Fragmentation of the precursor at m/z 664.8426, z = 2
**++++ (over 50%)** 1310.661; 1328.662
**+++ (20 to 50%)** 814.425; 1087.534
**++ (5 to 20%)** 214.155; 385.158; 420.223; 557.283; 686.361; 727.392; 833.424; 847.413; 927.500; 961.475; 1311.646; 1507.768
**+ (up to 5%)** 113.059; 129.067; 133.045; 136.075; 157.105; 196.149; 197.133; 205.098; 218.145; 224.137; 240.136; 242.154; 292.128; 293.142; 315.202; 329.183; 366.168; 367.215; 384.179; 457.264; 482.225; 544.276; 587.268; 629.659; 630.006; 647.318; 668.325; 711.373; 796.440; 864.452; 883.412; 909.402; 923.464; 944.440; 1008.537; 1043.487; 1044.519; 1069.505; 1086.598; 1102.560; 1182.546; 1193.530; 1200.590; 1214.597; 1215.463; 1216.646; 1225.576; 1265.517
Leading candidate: QIC(+57.02)LSGLHSWK (0.99)
Modifications: carbamidomethylation on C3
Molecular formula: C59H93N17O16S
Calculated mass: 1327.6707 Da
Intensity explained: 31%
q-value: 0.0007
Measured neutral mass: 1327.671 Da
Assigned peaks:
mz,ion
133.05,immonium C(cam)
214.16,a2
224.14,b2-H2O
242.15,b2
385.16,b3-NH3
420.22,y3
544.28,y9^2
557.28,y4
727.39,y6
814.43,y7
927.50,y8
1069.51,y9-H2O
1087.53,y9

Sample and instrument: Enzyme: trypsin.